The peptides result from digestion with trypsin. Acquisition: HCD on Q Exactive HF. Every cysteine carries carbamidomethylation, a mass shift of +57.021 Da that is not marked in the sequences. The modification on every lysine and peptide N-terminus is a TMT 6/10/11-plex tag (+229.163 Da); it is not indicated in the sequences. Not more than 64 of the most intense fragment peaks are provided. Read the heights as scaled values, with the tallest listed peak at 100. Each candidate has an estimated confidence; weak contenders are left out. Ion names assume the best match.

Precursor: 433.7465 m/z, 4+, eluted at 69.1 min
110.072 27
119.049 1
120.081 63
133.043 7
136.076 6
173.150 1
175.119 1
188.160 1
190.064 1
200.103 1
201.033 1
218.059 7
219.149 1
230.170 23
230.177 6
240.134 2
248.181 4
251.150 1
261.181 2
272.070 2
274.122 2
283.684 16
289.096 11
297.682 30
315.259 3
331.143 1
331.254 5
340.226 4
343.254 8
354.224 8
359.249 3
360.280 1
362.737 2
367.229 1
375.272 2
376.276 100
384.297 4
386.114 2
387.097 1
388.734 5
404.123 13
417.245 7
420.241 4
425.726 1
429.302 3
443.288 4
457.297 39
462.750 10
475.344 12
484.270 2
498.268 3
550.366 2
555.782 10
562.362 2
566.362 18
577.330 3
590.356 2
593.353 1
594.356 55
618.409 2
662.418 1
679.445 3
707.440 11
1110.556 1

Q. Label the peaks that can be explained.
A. 376.276 is y1+ +K, 475.344 is y2+ +V, 343.254 is b1+ +L, 457.297 is b2+ +N, 594.356 is b3+ +H, 297.682 is b3++, 707.440 is b4+ +L, 354.224 is b4++, 462.750 is b6++ +CG, 498.268 is b7++ +A, 1110.556 is b8+ +D, 555.782 is b8++, 359.249 is y1-NH3+, 577.330 is b3-NH3+, 425.726 is b5-NH3++, 315.259 is a1+, 429.302 is a2+, 566.362 is a3+, 679.445 is a4+, 190.064 is internal CG-CO, 218.059 is internal CG, 251.150 is internal HL, 274.122 is internal LC, 289.096 is internal CGA, 331.143 is internal LCG, 404.123 is internal CGAD, 110.072 is imm(H), 120.081 is imm(F), 133.043 is imm(C(cam)), 230.170 is whole tag

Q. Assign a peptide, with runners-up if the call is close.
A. LNHLCGADFVK [0.99]

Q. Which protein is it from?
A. Phosphoacetylglucosamine mutase (PGM3, O95394), residues 245 to 255.

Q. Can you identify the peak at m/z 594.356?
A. The signal at m/z 594.356 is annotated b3+: the first 3 residues (LNH), charge 1+.

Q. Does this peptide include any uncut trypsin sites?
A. None.